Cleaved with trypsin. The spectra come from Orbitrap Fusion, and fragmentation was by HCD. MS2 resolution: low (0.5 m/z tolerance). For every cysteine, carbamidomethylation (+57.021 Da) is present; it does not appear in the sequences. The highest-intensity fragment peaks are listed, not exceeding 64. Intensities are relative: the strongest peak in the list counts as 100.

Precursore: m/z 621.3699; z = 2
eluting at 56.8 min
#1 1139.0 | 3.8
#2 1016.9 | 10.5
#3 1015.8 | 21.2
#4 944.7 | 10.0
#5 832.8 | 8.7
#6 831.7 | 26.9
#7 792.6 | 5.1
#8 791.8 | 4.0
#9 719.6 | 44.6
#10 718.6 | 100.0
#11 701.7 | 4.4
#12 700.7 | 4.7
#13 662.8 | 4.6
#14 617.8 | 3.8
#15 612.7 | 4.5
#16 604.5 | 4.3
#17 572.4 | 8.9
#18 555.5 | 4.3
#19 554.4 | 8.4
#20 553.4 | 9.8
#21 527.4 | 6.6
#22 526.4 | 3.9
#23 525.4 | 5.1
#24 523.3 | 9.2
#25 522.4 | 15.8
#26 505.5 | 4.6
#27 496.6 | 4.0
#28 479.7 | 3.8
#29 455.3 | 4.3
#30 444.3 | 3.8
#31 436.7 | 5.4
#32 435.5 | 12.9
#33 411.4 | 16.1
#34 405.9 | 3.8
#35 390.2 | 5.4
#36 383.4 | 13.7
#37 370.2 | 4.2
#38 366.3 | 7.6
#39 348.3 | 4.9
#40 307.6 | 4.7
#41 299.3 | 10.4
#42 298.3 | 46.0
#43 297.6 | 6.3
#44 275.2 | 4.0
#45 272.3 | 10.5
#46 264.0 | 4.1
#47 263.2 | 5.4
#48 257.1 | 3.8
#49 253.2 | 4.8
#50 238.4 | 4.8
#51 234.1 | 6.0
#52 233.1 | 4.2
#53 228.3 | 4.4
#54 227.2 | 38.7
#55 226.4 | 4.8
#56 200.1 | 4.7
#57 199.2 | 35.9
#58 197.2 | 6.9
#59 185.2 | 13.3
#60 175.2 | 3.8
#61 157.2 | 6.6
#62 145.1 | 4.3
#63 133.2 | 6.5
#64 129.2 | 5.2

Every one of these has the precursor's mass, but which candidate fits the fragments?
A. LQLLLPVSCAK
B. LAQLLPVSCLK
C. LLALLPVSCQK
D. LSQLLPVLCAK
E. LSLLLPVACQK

Select C (LLALLPVSCQK). Matched b and y ions per candidate: 1 for A, 1 for B, 10 for C, 1 for D and 2 for E.

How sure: confident
Fragment ions:
- 199.2: a2
- 227.2: b2
- 275.2: y2
- 298.3: b3
- 383.4: a4
- 411.4: b4
- 435.5: y3
- 496.6: a5
- 505.5: y4-NH3
- 522.4: y4
- 612.7: p-H2O++
- 718.6: y6
- 719.6: y6 iso1
- 831.7: y7
- 832.8: y7 iso1
- 944.7: y8
- 1015.8: y9
- 1016.9: y9 iso1